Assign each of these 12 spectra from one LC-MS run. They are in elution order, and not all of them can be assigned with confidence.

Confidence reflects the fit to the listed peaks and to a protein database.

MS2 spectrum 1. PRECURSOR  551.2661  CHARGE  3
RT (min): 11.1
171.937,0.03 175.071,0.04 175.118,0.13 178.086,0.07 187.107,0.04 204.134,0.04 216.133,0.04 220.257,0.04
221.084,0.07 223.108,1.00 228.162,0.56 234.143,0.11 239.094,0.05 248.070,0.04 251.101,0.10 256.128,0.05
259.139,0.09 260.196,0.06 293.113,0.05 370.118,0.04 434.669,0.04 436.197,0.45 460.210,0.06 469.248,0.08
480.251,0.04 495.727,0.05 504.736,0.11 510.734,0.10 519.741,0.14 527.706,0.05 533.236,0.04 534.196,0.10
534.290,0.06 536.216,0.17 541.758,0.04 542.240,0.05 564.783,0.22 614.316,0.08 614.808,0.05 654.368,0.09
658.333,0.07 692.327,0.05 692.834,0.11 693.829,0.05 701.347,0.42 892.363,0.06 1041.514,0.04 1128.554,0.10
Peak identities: 204.13 y2; 469.25 y4; 654.37 y5; 1041.51 y8; 1128.55 y9; 564.78 y9++; 614.32 y10++; 701.35 y12++; 251.10 b2; 187.11 y2-NH3; 692.83 y12-NH3++; 223.11 a2; 175.07 int SS; 248.07 int SC[+57.0215]
ID: SYSSVSC[+57.0215]QVK[+57.0215]HQGK (moderate)

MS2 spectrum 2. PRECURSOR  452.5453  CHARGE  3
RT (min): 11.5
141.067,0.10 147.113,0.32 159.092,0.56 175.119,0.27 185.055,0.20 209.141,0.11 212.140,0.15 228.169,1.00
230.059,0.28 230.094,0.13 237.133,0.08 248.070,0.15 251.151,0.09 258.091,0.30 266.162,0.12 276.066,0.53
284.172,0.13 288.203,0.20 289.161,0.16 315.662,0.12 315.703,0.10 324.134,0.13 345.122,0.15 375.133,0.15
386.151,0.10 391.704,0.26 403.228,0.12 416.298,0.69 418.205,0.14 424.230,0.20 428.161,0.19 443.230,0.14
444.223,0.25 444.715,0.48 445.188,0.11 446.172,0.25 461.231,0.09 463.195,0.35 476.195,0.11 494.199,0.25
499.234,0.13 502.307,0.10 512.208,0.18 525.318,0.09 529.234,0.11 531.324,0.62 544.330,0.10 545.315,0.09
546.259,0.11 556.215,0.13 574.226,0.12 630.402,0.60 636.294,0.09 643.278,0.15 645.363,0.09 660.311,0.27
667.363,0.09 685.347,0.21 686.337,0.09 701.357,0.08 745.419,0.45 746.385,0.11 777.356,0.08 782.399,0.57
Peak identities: 147.11 y1; 284.17 y2; 525.32 y4; 685.35 y5; 782.40 y6; 391.70 y6++; 258.09 b2; 345.12 b3; 446.17 b4; 574.23 b5; 266.16 y2-H2O; 428.16 b4-H2O; 556.22 b5-H2O; 230.09 a2; 386.15 int QPC[+57.0215]; 499.23 int PC[+57.0215]QL; 636.29 int PC[+57.0215]QLH
ID: PC[+57.0215]STQPC[+57.0215]QLHK (very strong)

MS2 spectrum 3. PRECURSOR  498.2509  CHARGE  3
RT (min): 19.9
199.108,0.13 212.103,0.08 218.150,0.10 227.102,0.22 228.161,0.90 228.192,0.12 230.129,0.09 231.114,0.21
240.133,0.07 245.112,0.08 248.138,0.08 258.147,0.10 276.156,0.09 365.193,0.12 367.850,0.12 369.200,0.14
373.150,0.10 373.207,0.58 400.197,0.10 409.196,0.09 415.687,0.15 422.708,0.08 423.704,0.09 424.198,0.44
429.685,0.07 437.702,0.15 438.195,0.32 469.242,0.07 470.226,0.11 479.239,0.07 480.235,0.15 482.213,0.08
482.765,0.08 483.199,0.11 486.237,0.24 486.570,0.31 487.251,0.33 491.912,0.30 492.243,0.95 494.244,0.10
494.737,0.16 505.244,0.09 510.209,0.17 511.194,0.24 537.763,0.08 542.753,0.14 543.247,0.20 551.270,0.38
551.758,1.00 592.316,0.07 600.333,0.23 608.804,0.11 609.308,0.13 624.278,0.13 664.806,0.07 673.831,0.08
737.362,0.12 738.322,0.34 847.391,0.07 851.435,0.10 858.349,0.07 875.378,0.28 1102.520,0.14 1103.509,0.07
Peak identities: 276.16 y2; 373.21 y3; 487.25 y4; 600.33 y5; 369.20 y6++; 851.44 y7; 482.77 y8++; 608.80 b10++; 258.15 y2-H2O; 469.24 y4-H2O; 470.23 y4-NH3; 673.83 y11-NH3++; 373.15 b3-H2O; 510.21 b4-H2O; 511.19 b4-NH3; 624.28 b5-NH3; 738.32 b6-NH3; 875.38 b7-NH3; 437.70 b7-H2O++; 438.20 b7-NH3++; 494.24 b8-H2O++; 494.74 b8-NH3++; 1102.52 b9-NH3; 551.27 b9-H2O++; 551.76 b9-NH3++; 664.81 b11-NH3++; 248.14 a2; 491.91 p-H2O+++; 492.24 p-NH3+++; 199.11 int PE-CO; 212.10 int NP; 227.10 int PE; 365.19 int HLN; 479.24 int NHLN; 609.31 b10++ isotope
ID: QFDHLNHLNPEK at M+1 (very strong)

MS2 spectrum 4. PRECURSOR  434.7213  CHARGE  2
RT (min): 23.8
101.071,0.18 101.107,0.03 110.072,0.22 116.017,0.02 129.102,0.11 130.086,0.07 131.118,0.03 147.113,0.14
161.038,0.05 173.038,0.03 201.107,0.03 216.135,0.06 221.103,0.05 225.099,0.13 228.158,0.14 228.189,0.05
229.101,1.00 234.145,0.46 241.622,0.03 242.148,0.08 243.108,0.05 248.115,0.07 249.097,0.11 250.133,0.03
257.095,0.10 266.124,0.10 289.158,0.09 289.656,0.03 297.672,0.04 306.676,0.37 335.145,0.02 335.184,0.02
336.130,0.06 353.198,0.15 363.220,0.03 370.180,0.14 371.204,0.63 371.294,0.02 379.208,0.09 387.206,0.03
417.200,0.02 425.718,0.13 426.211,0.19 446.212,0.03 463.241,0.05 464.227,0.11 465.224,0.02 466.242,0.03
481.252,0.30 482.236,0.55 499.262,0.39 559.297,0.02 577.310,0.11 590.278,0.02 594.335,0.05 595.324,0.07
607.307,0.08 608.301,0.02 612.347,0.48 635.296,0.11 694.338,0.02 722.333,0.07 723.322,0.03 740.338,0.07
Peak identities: 147.11 y1; 234.15 y2; 371.20 y3; 499.26 y4; 250.13 y4++; 612.35 y5; 306.68 y5++; 363.22 y6++; 257.10 b2; 370.18 b3; 635.30 b5; 722.33 b6; 129.10 y1-H2O; 130.09 y1-NH3; 216.14 y2-H2O; 481.25 y4-H2O; 482.24 y4-NH3; 241.62 y4-NH3++; 594.34 y5-H2O; 595.32 y5-NH3; 297.67 y5-H2O++; 116.02 a1; 229.10 a2; 607.31 a5; 694.34 a6; 425.72 p-H2O++; 426.21 p-NH3++; 225.10 int HS; 242.15 int LQ; 266.12 int QH; 379.21 int LQH; 466.24 int LQHS; 101.07 Imm-Q; 101.11 Imm-K; 110.07 Imm-H
ID: C[+39.9949]LLQHSK (strong)

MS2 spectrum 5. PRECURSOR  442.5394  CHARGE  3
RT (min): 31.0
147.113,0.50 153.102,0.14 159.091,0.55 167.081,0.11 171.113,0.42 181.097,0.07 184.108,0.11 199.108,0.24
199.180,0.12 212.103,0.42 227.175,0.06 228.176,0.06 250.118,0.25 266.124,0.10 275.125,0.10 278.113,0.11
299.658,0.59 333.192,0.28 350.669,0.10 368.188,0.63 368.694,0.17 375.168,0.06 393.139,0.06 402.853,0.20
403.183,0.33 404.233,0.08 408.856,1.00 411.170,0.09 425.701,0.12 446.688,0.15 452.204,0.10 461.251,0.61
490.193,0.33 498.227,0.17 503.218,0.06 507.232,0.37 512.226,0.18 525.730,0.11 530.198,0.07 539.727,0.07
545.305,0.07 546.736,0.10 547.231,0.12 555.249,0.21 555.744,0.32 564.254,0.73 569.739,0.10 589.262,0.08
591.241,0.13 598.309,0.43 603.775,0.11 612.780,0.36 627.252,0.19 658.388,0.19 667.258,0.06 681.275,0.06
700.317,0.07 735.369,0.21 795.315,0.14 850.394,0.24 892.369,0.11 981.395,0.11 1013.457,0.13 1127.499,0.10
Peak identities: 147.11 y1; 333.19 y2; 404.23 y3; 461.25 y4; 598.31 y5; 299.66 y5++; 735.37 y6; 368.19 y6++; 850.39 y7; 425.70 y7++; 1013.46 y8; 507.23 y8++; 1127.50 y9; 564.25 y9++; 612.78 y10++; 408.86 y10+++; 199.11 b2; 591.24 b5; 498.23 y8-H2O++; 555.25 y9-H2O++; 555.74 y9-NH3++; 603.78 y10-H2O++; 181.10 b2-H2O; 171.11 a2; 184.11 int PN-CO; 212.10 int PN; 250.12 int NY-CO; 266.12 int HGA; 275.13 int HH; 278.11 int NY; 375.17 int PNY; 393.14 int NYD; 403.18 int HHGA; 452.20 int HGAW; 490.19 int PNYD; 530.20 int NYDH; 627.25 int PNYDH; 159.09 Imm-W
ID: TPNYDHHGAWK (very strong)

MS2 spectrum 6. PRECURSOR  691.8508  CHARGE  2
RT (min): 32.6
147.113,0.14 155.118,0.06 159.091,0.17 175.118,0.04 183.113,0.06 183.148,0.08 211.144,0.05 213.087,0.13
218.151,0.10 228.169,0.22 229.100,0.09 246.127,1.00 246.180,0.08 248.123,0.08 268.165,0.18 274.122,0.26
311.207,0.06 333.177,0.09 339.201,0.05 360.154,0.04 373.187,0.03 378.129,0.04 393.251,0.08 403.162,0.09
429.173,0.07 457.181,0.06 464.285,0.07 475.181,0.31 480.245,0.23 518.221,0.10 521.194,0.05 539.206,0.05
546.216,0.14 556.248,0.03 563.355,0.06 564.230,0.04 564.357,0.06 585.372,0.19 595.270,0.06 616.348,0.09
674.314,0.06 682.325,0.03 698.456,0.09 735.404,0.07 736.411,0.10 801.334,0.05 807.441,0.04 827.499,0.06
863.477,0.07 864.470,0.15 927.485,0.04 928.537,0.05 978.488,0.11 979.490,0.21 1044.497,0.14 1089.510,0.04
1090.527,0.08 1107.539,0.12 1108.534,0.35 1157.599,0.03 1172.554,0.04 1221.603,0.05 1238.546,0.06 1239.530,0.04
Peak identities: 147.11 y1; 616.35 y5; 1044.50 y9; 1172.55 y11; 211.14 b2; 268.17 b3; 339.20 b4; 183.15 a2; 311.21 a4
ID: [+26.0157]-LAGAPSEDPQFPK (weak)

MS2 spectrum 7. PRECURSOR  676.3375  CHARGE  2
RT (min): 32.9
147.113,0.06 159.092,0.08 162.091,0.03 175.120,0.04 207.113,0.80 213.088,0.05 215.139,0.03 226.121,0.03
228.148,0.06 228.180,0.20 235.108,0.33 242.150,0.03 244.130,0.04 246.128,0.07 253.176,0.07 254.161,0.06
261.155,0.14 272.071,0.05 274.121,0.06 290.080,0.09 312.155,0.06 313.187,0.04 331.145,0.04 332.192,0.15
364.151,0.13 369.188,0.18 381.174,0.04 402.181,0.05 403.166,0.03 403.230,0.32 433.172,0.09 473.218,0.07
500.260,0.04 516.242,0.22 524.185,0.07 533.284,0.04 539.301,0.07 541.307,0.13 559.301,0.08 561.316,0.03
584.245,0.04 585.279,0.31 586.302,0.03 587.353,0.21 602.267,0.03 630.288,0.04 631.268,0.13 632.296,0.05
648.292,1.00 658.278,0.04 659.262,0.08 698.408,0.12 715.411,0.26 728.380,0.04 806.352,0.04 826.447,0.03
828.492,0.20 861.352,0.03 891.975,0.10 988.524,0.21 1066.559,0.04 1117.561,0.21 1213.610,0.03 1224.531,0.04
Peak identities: 147.11 y1; 261.16 y2; 332.19 y3; 403.23 y4; 587.35 y6; 715.41 y7; 828.49 y8; 988.52 y9; 1117.56 y10; 235.11 b2; 364.15 b3; 524.19 b4; 244.13 y2-NH3; 207.11 a2; 242.15 int IQ; 246.13 int C[+57.0215]I-CO; 272.07 int EC[+57.0215]-H2O; 274.12 int C[+57.0215]I; 290.08 int EC[+57.0215]; 313.19 int IQA; 402.18 int C[+57.0215]IQ; 403.17 int EC[+57.0215]I; 473.22 int C[+57.0215]IQA
ID: SFEC[+57.0215]IQAIAANK (very strong)

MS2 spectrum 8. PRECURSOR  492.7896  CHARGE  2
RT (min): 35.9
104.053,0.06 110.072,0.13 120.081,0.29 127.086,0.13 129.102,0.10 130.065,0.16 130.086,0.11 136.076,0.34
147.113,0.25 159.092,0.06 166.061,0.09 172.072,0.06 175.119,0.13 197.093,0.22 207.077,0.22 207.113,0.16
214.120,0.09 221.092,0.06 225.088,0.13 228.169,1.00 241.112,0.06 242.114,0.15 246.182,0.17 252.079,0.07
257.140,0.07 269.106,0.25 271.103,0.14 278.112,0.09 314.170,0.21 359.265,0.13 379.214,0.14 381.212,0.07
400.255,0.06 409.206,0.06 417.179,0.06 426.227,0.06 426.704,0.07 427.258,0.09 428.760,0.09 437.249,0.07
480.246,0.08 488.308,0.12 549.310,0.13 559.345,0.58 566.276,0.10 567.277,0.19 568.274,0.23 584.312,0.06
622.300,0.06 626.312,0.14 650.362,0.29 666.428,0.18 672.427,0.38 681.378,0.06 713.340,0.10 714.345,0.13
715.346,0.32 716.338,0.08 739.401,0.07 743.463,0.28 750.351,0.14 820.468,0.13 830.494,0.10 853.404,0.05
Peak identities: 147.11 y1; 246.18 y2; 359.27 y3; 488.31 y4; 559.35 y5; 672.43 y6; 743.46 y7; 830.49 y8; 242.11 b2; 626.31 b6; 739.40 b7; 129.10 y1-H2O; 130.09 y1-NH3; 228.17 y2-H2O; 225.09 b2-NH3; 409.21 b4-NH3; 480.25 b5-NH3; 127.09 a1; 214.12 a2; 314.17 int LAE
ID: [+26.0157]-QSALAELVK (strong)

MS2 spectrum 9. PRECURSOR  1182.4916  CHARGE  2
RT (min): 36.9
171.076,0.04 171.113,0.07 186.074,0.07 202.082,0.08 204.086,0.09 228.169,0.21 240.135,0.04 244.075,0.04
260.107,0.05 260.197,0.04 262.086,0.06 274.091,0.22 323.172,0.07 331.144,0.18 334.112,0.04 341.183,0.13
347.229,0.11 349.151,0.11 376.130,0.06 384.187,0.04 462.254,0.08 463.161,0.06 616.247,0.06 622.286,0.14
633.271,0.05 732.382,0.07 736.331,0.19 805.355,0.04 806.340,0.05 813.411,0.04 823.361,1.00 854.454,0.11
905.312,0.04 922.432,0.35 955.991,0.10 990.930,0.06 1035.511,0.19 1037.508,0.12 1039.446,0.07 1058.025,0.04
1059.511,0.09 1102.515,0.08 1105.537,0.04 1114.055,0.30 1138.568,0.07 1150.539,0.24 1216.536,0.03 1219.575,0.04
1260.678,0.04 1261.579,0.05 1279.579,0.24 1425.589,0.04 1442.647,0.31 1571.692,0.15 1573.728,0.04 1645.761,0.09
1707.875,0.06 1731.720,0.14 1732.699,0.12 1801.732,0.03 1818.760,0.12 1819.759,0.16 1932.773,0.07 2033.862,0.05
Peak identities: 260.20 y2; 347.23 y3; 462.25 y4; 622.29 y5; 736.33 y6; 823.36 y7; 922.43 y8; 1035.51 y9; 1150.54 y10; 1279.58 y11; 1442.65 y12; 1571.69 y13; 1731.72 y14; 1818.76 y15; 1932.77 y16; 2033.86 y17; 171.11 b2; 331.14 b3; 633.27 b6; 805.36 y7-H2O; 806.34 y7-NH3; 1261.58 y11-H2O; 1801.73 y15-NH3; 616.25 b6-NH3; 905.31 b8-NH3; 202.08 int NS; 244.08 int C[+57.0215]T-H2O; 262.09 int C[+57.0215]T; 376.13 int C[+57.0215]TN; 463.16 int C[+57.0215]TNS; 1819.76 y15 isotope
ID: GLC[+57.0215]TNSC[+57.0215]EYEDLVSNC[+57.0215]DSLK (very strong)

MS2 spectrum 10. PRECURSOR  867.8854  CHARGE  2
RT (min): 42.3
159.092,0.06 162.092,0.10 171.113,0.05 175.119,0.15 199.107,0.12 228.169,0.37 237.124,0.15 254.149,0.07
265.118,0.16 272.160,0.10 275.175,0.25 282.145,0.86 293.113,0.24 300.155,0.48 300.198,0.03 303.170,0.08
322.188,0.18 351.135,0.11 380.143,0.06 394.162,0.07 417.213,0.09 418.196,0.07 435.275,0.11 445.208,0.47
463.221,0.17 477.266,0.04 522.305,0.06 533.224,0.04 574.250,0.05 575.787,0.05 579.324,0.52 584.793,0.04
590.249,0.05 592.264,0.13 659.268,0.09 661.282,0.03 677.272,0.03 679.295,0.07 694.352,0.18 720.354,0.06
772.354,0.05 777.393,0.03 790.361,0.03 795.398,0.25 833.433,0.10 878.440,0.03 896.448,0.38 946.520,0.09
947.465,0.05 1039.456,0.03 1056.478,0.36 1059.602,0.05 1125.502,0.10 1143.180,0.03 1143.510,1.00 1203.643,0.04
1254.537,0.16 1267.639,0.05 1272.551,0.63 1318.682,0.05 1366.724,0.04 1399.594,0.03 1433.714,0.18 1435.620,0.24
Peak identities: 175.12 y1; 322.19 y2; 435.28 y3; 522.31 y4; 579.32 y5; 694.35 y6; 795.40 y7; 896.45 y8; 1056.48 y9; 1143.51 y10; 1272.55 y11; 1435.62 y12; 199.11 b2; 300.16 b3; 463.22 b4; 592.26 b5; 679.30 b6; 777.39 y7-H2O; 878.44 y8-H2O; 1039.46 y9-NH3; 1125.50 y10-H2O; 1254.54 y11-H2O; 282.15 b3-H2O; 445.21 b4-H2O; 574.25 b5-H2O; 661.28 b6-H2O; 171.11 a2; 272.16 a3; 237.12 int TY-CO; 265.12 int TY; 293.11 int YE; 380.14 int YES; 394.16 int TYE
ID: [+27.9949]-GLTYESC[+57.0215]TTDGSLFR (strong)

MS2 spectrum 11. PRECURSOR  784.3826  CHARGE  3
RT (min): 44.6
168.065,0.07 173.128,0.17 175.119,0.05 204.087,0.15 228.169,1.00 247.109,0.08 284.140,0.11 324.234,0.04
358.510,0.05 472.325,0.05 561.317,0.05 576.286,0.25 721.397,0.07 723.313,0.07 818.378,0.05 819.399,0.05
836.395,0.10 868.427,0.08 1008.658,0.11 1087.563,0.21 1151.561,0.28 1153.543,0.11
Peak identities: 173.13 y3++; 721.40 y7; 868.43 y8; 1151.56 y10; 576.29 y10++; 723.31 b6; 836.40 b7; 228.17 y2-H2O; 1087.56 y10-CH4SO
ID: TVC[+57.0215]SFQIYTVPWM[+15.9949]GTMSVVK at M+1 (moderate); else TVC[+57.0215]SFQIYTVPWMGTM[+15.9949]SVVK at M+1 (very weak)
These differ only in where the modification sits.

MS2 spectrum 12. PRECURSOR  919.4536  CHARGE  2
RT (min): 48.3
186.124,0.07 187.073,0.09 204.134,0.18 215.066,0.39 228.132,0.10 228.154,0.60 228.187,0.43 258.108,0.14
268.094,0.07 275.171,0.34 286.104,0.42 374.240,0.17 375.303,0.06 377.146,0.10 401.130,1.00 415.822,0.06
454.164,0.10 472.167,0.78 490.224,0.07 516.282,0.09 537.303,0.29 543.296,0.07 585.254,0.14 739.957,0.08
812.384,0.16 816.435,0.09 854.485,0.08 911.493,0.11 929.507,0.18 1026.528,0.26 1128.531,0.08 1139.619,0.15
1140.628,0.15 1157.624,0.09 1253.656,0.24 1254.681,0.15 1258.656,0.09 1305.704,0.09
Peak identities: 204.13 y2; 275.17 y3; 374.24 y4; 537.30 y5; 854.49 y8; 911.49 y9; 1026.53 y10; 1139.62 y11; 1253.66 y12; 215.07 b2; 286.10 b3; 401.13 b4; 472.17 b5; 585.25 b6; 812.38 b8; 186.12 y2-H2O; 268.09 b3-H2O; 187.07 a2; 258.11 a3; 228.13 int LN; 377.15 int DGGF; 1140.63 y11 isotope
ID: [+27.9949]-GEADALNLDGGFIYVAGK (strong)

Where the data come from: The sample derives from Equus caballus. Ejaculates separated into seminal plasma and sperm pellet; proteins digested and analysed by Vanquish nanoLC with Orbitrap Exploris 240 in DDA mode; Sequest HT search against horse UniProt proteome, 1% FDR. The sample: material: spermatozoa (semen pellet). Digestion of the proteins employed trypsin. Dissociation method: HCD.